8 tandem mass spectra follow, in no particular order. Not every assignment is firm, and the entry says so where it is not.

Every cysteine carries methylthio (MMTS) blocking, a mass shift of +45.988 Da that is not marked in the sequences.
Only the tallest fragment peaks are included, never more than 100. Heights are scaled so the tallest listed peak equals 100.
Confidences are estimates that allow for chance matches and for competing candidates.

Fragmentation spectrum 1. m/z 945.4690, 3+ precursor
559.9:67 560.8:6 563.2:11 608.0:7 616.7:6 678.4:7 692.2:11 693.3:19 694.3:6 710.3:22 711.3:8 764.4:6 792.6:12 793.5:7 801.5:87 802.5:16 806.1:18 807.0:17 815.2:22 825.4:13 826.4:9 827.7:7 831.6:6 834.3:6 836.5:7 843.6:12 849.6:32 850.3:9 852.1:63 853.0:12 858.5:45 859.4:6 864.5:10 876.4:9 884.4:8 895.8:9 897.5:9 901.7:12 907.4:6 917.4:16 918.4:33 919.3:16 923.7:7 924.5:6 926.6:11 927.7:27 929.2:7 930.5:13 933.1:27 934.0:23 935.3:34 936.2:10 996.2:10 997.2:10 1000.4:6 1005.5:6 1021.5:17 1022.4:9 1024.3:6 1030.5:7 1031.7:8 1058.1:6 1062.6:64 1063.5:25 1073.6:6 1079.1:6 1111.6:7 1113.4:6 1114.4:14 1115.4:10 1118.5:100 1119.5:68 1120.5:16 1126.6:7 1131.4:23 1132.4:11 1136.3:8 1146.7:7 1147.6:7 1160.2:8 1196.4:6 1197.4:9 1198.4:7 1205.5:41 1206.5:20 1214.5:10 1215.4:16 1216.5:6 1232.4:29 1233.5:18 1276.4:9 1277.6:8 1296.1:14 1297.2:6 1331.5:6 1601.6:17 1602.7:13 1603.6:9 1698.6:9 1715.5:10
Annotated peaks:
- y4, 563.2
- y6 +FD, 825.4
- y8 +PV, 1021.5
- y9 +P, 1118.5
- y9^2, 559.9
- y10 +S, 1205.5
- y14, 1601.6
- y14^2, 801.5
- y15^2 +T, 852.1
- y19^2, 1062.6
- y20^2 +Q, 1126.6
- b6, 710.3
- b8 +PQ, 935.3
- b10 +PV, 1131.4
- b11 +T, 1232.4
- b11^2, 616.7
- b16^2, 858.5
- b6-H2O, 692.2
- b8-H2O, 917.4
- b8-NH3, 918.4
- b10-H2O, 1113.4
- b10-NH3, 1114.4
- b11-H2O, 1214.5
- b11-NH3, 1215.4
- b6 isotope, 711.3
- y6 isotope, 826.4
- b8-NH3 isotope, 919.3
- b8 isotope, 936.2
- y8 isotope, 1022.4
- b10-NH3 isotope, 1115.4
- y9 isotope, 1119.5
- b10 isotope, 1132.4
- y10 isotope, 1206.5
- b11-NH3 isotope, 1216.5
- b11 isotope, 1233.5
- y14 isotope, 1602.7
Peptide: QHSQTQPQPVTPNNASPPVFDQIFR isolated at M+1
Probability correct: 0.50
Not ruled out: Q[Deamidated]HSQTQPQPVTPNNASPPVFDQIFR, 0.15; QHSQTQPQPVTPN[Deamidated]NASPPVFDQIFR, 0.10; QHSQ[Deamidated]TQPQPVTPNNASPPVFDQIFR, 0.10; another sequence or form, 0.15
The 1 Da shift has two readings: isotope or deamidation.

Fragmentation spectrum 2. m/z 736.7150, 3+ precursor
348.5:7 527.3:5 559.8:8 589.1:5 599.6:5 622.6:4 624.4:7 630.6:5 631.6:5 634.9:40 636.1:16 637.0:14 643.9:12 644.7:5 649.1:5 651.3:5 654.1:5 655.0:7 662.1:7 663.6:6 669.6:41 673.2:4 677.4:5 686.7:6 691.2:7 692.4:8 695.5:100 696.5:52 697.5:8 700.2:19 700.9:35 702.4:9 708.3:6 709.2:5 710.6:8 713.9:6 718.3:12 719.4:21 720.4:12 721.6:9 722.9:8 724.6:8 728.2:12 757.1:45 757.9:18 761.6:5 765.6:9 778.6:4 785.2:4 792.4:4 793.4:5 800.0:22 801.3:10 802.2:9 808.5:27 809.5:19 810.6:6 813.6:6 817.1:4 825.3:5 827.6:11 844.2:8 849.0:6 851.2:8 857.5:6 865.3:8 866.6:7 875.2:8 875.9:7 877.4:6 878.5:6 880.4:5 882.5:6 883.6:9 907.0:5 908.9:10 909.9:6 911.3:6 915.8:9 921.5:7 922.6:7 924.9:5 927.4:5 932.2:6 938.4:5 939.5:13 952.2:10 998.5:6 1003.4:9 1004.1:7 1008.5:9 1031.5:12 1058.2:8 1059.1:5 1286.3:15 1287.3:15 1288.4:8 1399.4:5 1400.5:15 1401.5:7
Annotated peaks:
- y6, 695.5
- y7 +I, 808.5
- y11^2, 589.1
- y12^2 +C, 663.6
- y15^2 +SGY, 817.1
- b8, 719.4
- b9 +Y, 882.5
- b10 +C, 1031.5
- b13^2 +PSA, 643.9
- b14^2 +I, 700.2
- b15^2 +I, 757.1
- y6-H2O, 677.4
- b13-H2O^2, 634.9
- b18-H2O^2, 908.9
- y6 isotope, 696.5
- b8 isotope, 720.4
Peptide: VISMSGSGYCPSAIIPPQLLK isolated at M+1
Probability correct: 0.85
Not ruled out: another sequence or form, 0.15
Modified residues: only the fixed ones | Calculated mass: 2206.1200 Da | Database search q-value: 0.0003 | Stretches of unproven order: V1-G6, S7-G8, P11-A13, P16-K21

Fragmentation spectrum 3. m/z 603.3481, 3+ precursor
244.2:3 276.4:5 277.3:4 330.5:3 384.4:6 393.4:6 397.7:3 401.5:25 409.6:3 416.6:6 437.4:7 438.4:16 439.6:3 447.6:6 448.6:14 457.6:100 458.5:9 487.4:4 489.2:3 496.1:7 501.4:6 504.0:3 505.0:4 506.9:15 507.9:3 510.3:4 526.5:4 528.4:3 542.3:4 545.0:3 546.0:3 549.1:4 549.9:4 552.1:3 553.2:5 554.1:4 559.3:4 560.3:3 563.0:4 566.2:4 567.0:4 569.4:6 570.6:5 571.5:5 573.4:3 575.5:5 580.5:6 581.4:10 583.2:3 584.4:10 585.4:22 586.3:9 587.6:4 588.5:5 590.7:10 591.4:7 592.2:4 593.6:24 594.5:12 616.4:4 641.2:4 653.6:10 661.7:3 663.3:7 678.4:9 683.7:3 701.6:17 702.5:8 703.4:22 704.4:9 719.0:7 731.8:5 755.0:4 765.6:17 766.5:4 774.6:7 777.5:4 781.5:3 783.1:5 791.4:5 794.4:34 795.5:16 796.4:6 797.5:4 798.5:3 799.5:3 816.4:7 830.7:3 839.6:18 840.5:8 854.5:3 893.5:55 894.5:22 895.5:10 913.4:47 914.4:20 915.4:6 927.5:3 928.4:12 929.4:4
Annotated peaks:
- y6, 703.4
- y7 +I, 816.4
- y8 +P, 913.4
- y8^2, 457.6
- y9^2 +V, 506.9
- y12^2 +PPV, 653.6
- y15^2 +LQM, 839.6
- b4, 501.4
- b7 +PPV, 794.4
- b8 +V, 893.5
- b5-NH3, 581.4
- b6-NH3, 678.4
- b8-H2O^2, 438.4
- y6 isotope, 704.4
- b7 isotope, 795.5
- b8 isotope, 894.5
- y8 isotope, 914.4
Peptide: KLQMPPVVPISEDKPK isolated at M+2
Probability correct: 0.99
Modified residues: none | Calculated mass: 1805.0121 Da | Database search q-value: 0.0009 | Stretches of unproven order: L2-M4, P5-V7, S11-K16

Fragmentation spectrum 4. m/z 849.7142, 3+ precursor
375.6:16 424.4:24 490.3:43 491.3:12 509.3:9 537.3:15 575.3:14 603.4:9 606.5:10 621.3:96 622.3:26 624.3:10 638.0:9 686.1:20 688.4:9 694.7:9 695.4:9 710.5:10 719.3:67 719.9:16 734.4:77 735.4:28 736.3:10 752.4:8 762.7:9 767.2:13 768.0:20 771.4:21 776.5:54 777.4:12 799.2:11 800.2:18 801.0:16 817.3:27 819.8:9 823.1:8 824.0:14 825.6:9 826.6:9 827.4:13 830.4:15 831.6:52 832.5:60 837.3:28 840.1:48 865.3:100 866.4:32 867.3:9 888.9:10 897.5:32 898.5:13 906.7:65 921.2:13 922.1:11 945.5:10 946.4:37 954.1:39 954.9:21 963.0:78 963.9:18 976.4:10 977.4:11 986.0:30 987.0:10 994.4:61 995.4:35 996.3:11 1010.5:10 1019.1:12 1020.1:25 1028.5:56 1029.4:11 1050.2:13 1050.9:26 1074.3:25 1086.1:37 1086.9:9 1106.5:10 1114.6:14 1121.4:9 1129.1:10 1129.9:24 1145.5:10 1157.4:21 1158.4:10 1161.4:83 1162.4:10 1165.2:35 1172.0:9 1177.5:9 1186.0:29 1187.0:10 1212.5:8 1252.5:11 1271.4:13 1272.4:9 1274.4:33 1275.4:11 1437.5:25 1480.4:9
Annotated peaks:
- y4, 490.3
- y5 +M, 621.3
- y6 +L, 734.4
- y8 +EM, 994.4
- y9 +Y, 1157.4
- y10 +N, 1271.4
- y16^2, 986.0
- y18^2 +QE, 1114.6
- y19^2 +T, 1165.2
- b5, 575.3
- b7 +EL, 817.3
- b8 +E, 946.4
- b10 +KA, 1145.5
- b11 +E, 1274.4
- b11^2, 638.0
- b13^2 +NY, 776.5
- b15^2 +EM, 906.7
- b16^2 +L, 963.0
- b17^2 +M, 1028.5
- b18^2 +D, 1086.1
- b20^2 +SL, 1186.0
- y8-H2O, 976.4
- b15-H2O^2, 897.5
- b16-H2O^2, 954.1
- b12^2 or y17-H2O^3, 694.7
- y13^2 or b7-NH3, 800.2
- y7 or y14^2, 865.3
- y4 isotope, 491.3
- y5 isotope, 622.3
- y6 isotope, 735.4
- y8 isotope, 995.4
- y9 isotope, 1158.4
- y10 isotope, 1272.4
- b11 isotope, 1275.4
Peptide: SETQEELEKAENYEMLMDSLR isolated at M+2
Probability correct: 0.98
Modified residues: none | Calculated mass: 2544.1360 Da | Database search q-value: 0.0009 | Stretches of unproven order: S1-E2, Q4-E5, E6-L7, K9-A10, E14-M15, S19-L20

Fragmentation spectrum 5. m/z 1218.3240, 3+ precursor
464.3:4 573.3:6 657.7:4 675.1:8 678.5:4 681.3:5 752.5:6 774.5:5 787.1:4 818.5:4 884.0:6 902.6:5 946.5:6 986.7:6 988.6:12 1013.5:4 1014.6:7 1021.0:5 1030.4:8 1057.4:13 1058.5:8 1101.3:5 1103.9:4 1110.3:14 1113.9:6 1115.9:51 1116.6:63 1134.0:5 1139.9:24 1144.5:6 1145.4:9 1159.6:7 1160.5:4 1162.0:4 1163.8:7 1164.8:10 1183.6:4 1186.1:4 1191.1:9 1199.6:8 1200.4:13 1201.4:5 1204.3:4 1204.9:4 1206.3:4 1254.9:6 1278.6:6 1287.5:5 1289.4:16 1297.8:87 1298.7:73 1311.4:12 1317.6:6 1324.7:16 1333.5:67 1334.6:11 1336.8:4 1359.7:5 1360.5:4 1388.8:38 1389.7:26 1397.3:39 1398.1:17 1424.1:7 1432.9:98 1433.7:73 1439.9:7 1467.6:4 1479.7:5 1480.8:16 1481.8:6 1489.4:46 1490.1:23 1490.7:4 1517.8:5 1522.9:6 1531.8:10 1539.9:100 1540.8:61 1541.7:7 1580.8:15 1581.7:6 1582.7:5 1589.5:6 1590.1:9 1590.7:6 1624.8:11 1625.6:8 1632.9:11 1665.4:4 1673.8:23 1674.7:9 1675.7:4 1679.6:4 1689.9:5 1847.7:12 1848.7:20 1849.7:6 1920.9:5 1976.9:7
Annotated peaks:
- y6, 675.1
- y7 +V, 774.5
- y9 +QQ, 1030.4
- y10 +N[Deamidated], 1145.4
- y12 +TA, 1317.6
- y17, 1848.7
- y18 +K, 1976.9
- y21^2 +THI, 1164.8
- y22^2 +A, 1200.4
- y24^2 +PV, 1297.8
- y25^2 +A, 1333.5
- y27^2 +AQ, 1432.9
- y28^2 +I, 1490.1
- y30^2 +VT, 1590.1
- y32^2 +PA, 1673.8
- y32^3, 1116.6
- y33^3 +A, 1139.9
- b6, 573.3
- b11, 1057.4
- b14 +PVA, 1324.7
- b26^2, 1311.4
- b28^2 +QQ, 1439.9
- b29^2 +V, 1489.4
- b30^2 +G, 1517.8
- b32^2 +TE, 1632.9
- y9-NH3, 1013.5
- y11-NH3, 1199.6
- y22-H2O^2, 1191.1
- y24-H2O^2, 1289.4
- y26-H2O^2, 1388.8
- y30-H2O^2, 1580.8
- y29-NH3^2 or y29-H2O^2, 1531.8
- b11 isotope, 1058.5
- y17 isotope, 1849.7
Peptide: YAAPAVTIAQAPVATHIKPAVTYTAN[Deamidated]QQVGTEIQK isolated at M+1
Probability correct: 0.65
Not ruled out: YAAPAVTIAQAPVATHIKPAVTYTANQQVGTEIQK isolated at M+2, 0.10; YAAPAVTIAQAPVATHIKPAVTYTANQ[Deamidated]QVGTEIQK isolated at M+1, 0.10; YAAPAVTIAQAPVATHIKPAVTYTANQQ[Deamidated]VGTEIQK isolated at M+1, 0.05
The 1 Da shift has two readings: isotope or deamidation.

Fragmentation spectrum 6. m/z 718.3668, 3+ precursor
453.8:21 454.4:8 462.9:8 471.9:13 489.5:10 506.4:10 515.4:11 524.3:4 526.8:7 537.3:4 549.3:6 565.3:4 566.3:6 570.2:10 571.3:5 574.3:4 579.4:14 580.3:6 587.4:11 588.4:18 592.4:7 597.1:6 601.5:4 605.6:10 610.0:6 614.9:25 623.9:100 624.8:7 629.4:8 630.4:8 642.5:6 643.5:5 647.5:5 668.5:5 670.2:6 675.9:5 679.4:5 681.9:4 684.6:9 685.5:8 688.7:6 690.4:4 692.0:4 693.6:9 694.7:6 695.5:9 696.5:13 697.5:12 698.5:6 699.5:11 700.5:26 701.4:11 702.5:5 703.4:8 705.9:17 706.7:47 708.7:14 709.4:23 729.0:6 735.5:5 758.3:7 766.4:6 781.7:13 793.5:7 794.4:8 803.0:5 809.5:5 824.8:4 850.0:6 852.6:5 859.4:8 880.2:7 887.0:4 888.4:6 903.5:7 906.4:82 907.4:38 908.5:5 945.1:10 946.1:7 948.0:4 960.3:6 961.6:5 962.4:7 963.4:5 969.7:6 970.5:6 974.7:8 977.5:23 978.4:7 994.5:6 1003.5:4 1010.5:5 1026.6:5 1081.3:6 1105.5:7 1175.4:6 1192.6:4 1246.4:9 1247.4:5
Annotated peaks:
- y5, 549.3
- y6 +F, 696.5
- y7 +I, 809.5
- y8 +P, 906.4
- y8^2, 453.8
- y9 +A, 977.5
- y9^2, 489.5
- y10 +Q, 1105.5
- y11 +S, 1192.6
- b5, 629.4
- b6 +E, 758.3
- b7 +T, 859.4
- b8 +T, 960.3
- b10 +SQ, 1175.4
- b11 +A, 1246.4
- b11^2, 623.9
- b9-H2O^2, 515.4
- b10-H2O^2, 579.4
- b11-H2O^2, 614.9
- y8 isotope, 907.4
- y9 isotope, 978.4
- b11 isotope, 1247.4
Peptide: REDVEETTSQAPIFTTSLK isolated at M+1
Probability correct: 0.99
Modified residues: none | Calculated mass: 2151.0695 Da | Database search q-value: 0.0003 | Stretches of unproven order: R1-E5, T15-K19

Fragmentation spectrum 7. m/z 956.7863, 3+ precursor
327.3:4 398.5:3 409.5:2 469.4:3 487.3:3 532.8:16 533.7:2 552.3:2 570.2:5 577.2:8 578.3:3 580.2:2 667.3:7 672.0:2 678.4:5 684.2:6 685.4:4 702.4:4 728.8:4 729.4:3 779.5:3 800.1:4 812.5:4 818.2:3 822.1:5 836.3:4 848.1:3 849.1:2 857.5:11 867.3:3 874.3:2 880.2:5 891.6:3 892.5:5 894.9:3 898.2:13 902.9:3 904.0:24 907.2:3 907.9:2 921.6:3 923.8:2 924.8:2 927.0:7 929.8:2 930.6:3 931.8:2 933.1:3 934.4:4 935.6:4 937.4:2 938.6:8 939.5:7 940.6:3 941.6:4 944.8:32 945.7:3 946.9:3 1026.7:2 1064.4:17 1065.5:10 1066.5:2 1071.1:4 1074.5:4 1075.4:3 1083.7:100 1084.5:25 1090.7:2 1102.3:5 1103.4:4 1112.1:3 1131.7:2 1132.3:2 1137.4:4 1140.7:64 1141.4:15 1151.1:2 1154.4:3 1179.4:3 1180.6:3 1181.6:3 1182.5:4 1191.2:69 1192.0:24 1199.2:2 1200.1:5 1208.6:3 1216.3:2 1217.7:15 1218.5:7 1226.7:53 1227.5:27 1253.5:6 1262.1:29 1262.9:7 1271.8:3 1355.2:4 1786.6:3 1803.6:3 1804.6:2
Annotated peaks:
- y5, 577.2
- y6 +T, 678.4
- y8 +TT, 880.2
- y10 +PS, 1064.4
- y10^2, 532.8
- y11 +D, 1179.4
- y13^2 +NY, 728.8
- y15^2 +AW, 857.5
- y19^2, 1083.7
- y20^2 +N, 1140.7
- y21^2 +T, 1191.2
- y22^2 +A, 1226.7
- y23^2 +A, 1262.1
- y24^2 +W, 1355.2
- y24^3, 904.0
- b11, 1154.4
- b16, 1803.6
- y22-H2O^2, 1217.7
- b6-H2O, 570.2
- y5 isotope, 578.3
- y10 isotope, 1065.5
- b16 isotope, 1804.6
Peptide: ASWAATNPQQVAWNYDPSTTTPAPHR isolated at M+1
Probability correct: 0.99
Modified residues: none | Calculated mass: 2866.3423 Da | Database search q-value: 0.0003 | Stretches of unproven order: A1-S2, P8-V11, A12-W13, N14-Y15, P17-S18, P22-R26

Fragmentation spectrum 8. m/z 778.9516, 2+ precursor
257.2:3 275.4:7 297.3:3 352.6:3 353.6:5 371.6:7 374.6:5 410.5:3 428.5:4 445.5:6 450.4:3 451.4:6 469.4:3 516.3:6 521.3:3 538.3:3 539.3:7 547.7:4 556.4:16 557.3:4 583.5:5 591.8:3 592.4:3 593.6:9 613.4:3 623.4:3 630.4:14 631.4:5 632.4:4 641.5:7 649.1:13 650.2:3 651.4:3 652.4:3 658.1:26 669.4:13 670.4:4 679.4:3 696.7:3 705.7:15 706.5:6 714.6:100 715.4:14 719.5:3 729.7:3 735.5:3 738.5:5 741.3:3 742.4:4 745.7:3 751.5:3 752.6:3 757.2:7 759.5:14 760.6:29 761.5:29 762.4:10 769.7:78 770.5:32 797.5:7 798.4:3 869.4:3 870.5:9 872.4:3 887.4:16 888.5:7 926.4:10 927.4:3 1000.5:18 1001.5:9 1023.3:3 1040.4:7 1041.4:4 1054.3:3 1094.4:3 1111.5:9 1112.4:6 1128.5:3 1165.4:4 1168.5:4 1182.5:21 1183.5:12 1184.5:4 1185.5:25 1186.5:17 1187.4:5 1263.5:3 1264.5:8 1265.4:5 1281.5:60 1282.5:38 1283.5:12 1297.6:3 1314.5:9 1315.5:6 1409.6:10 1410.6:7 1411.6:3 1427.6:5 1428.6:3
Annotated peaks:
- y5, 516.3
- y6 +N, 630.4
- y7 +E, 759.5
- y8 +Q, 887.4
- y9 +L, 1000.5
- y10 +Q, 1128.5
- y11 +G, 1185.5
- y11^2, 593.6
- y12 +E, 1314.5
- y12^2, 658.1
- y13^2 +L, 714.6
- b5, 556.4
- b6 +L, 669.4
- b7 +Q, 797.5
- b8 +E, 926.4
- b9 +N, 1040.4
- b10 +A, 1111.5
- b11 +A, 1182.5
- b12 +V, 1281.5
- b13 +K, 1409.6
- y6-NH3, 613.4
- y7-H2O, 741.3
- y7-NH3, 742.4
- y8-H2O, 869.4
- y8-NH3, 870.5
- y12-NH3, 1297.6
- y12-H2O^2, 649.1
- b5-H2O, 538.3
- b5-NH3, 539.3
- b6-NH3, 652.4
- b10-NH3, 1094.4
- b11-NH3, 1165.4
- b12-H2O, 1263.5
- b12-NH3, 1264.5
- precursor-H2O^2, 769.7
- b5 isotope, 557.3
- y6 isotope, 631.4
- b6 isotope, 670.4
- b7 isotope, 798.4
- y8 isotope, 888.5
- b8 isotope, 927.4
- y9 isotope, 1001.5
- b9 isotope, 1041.4
- b10 isotope, 1112.4
- b11 isotope, 1183.5
- y11 isotope, 1186.5
- b12-NH3 isotope, 1265.4
- b12 isotope, 1282.5
- y12 isotope, 1315.5
- b13 isotope, 1410.6
Peptide: KLEGQLQENAAVKK isolated at M+1
Probability correct: 0.99
Modified residues: none | Calculated mass: 1554.8730 Da | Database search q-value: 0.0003 | Stretches of unproven order: none

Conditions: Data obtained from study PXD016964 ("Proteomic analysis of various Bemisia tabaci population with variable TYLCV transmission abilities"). The biological source of the sample is Bemisia tabaci. Experimental condition: material: whole adult insects; medium: cotton seedlings. Digest: trypsin. Instrument of acquisition: LTQ Orbitrap Velos. Fragment m/z values are accurate only to about 0.5.